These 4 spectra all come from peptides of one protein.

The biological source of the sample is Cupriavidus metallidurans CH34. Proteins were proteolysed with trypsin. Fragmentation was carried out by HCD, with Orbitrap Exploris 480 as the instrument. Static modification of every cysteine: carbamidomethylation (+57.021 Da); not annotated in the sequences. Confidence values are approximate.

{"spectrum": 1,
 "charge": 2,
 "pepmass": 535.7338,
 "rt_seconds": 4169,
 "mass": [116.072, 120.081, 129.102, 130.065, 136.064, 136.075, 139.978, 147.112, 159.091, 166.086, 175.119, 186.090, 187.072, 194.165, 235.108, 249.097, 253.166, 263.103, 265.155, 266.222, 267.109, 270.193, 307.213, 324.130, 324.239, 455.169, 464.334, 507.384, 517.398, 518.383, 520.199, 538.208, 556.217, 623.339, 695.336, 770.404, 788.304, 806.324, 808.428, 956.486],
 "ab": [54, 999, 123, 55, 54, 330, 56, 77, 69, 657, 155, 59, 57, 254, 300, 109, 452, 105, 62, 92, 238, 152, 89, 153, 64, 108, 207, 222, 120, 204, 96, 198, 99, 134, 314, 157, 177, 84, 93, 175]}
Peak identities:
y1: 166.086
y2: 265.155
b2: 267.109
b3: 324.130
b4: 455.169
b5: 556.217
b7: 806.324
b2-H2O: 249.097
b5-H2O: 538.208
b7-H2O: 788.304
F immonium: 120.081
Y immonium: 136.075
Putative peptide: EHGMTYSVF
How sure: 0.99

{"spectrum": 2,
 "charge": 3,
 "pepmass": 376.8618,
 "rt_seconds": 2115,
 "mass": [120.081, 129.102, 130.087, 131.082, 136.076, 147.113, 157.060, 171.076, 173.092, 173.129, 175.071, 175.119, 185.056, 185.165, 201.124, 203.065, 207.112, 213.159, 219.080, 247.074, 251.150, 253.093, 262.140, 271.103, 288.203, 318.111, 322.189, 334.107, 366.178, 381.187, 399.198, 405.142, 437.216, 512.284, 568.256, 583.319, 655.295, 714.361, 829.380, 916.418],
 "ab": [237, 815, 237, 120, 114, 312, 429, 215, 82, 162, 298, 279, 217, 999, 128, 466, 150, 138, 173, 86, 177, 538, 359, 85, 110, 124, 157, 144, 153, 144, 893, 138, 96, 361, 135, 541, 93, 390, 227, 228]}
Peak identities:
y1: 147.113
y2: 262.140
y3: 399.198
y4: 512.284
y5: 583.319
y6: 714.361
y7: 829.380
y8: 916.418
b2: 213.159
y1-H2O: 129.102
y1-NH3: 130.087
y3-H2O: 381.187
a2: 185.165
internal-LS-CO: 173.129
internal-SD-CO: 175.071
internal-SD-H2O: 185.056
internal-LS: 201.124
internal-SD: 203.065
internal-DM-CO: 219.080
internal-DM: 247.074
internal-IH: 251.150
internal-HD: 253.093
internal-DMA: 318.111
internal-AIH: 322.189
internal-SDM: 334.107
internal-IHD: 366.178
internal-SDMA: 405.142
internal-AIHD: 437.216
Putative peptide: VLSDMAIHDK
How sure: 0.99

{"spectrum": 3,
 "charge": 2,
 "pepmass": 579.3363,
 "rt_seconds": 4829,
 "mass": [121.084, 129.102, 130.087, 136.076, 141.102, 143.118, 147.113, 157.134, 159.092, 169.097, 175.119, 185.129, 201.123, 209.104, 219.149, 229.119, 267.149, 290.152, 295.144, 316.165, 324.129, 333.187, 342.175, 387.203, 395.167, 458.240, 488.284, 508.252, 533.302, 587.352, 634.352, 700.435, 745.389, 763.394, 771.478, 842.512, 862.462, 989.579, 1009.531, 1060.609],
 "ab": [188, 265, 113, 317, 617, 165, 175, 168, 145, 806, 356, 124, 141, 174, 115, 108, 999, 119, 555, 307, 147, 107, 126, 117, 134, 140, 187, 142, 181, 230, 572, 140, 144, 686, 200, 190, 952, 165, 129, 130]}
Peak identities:
y1: 147.113
y4: 488.284
y5: 587.352
y6: 700.435
y7: 771.478
y8: 842.512
y9: 989.579
y10: 1060.609
b2: 169.097
b3: 316.165
b4: 387.203
b5: 458.240
y1-H2O: 129.102
y1-NH3: 130.087
a2: 141.102
internal-AFA: 290.152
internal-VNQ: 342.175
Putative peptide: PAFAAIVNQVK
How sure: 0.99

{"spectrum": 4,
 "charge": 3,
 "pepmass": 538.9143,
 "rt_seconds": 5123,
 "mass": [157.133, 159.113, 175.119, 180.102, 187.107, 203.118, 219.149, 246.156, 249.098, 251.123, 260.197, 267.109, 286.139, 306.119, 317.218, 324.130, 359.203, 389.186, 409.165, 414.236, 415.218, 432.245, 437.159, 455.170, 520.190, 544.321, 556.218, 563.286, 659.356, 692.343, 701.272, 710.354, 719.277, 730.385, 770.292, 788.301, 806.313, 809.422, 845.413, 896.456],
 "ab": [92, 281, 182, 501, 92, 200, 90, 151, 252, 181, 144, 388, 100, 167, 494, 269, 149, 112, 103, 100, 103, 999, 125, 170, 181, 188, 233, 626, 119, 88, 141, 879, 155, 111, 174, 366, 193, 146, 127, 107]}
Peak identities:
y2: 260.197
y3: 317.218
y3++: 159.113
y4: 432.245
y5: 563.286
y6: 710.354
y7: 809.422
y8: 896.456
b2: 267.109
b3: 324.130
b4: 455.170
b5: 556.218
b6: 719.277
b7: 806.313
y4-H2O: 414.236
y4-NH3: 415.218
b2-H2O: 249.098
b3-H2O: 306.119
b4-H2O: 437.159
b6-H2O: 701.272
b7-H2O: 788.301
internal-SV: 187.107
internal-N(deam)GL: 286.139
Putative peptide: EHGMTYSVFMN(deam)GLK
How sure: 0.99

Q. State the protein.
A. Large ribosomal subunit protein bL20 (rplT, Q1LP77).

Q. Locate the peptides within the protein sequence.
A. EHGMTYSVF (71-79), EHGMTYSVFMNGLK (71-84), VLSDMAIHDK (94-103), PAFAAIVNQVK (104-114).

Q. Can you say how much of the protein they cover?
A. 30% coverage, from 35 of 118 residues.